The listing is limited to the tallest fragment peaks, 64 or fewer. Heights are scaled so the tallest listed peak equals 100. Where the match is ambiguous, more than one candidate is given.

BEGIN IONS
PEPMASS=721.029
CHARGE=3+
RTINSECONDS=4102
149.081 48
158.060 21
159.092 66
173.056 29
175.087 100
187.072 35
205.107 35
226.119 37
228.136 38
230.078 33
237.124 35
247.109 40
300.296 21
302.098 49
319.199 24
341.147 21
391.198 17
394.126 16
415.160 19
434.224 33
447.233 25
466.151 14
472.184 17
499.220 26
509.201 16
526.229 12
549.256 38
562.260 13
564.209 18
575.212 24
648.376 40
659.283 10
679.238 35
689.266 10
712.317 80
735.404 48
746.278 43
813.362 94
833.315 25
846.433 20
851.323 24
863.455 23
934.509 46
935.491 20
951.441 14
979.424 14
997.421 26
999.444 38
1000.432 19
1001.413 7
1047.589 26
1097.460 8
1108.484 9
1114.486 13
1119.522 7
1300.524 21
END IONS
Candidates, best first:
* INYFNQNGYLAQSPQLYK (prob. 0.90)
Modifications: none; Formula: C100H145N25O29; Calculated mass: 2160.0640 Da; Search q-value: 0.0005; From protein: aspartate--tRNA ligase (PF3D7_0102900, Q8I2B1); Taxon: Plasmodium falciparum; Measured neutral mass: 2160.065 Da; Residues whose order the peaks leave open: I1-N2, F4-G8, P14-K18
Explained peaks: y6 at 735.40, y8 at 934.51, y5 at 648.38, b2 at 228.14, y9 at 1047.59, y7 at 863.46, y7-NH3 at 846.43, b3 at 391.20, b8 at 951.44, b9 at 1114.49, b9-NH3 at 1097.46

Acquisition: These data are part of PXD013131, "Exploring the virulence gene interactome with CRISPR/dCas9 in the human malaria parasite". The sample was taken from Plasmodium falciparum 3D7. The study identifies proteins associated with var virulence gene regulatory elements in Plasmodium falciparum by targeting a tagged, catalytically inactive Cas9 to var promoters or introns, cross-linking, and immunoprecipitating chromatin for label-free proteomics. A non-targeted dCas9 strain served as background control, with replicate immunoprecipitations per strain. The sample: strain: 3D7. Proteins were subjected to digestion with trypsin. Mass spectrometer Q Exactive HF-X, fragmentation HCD.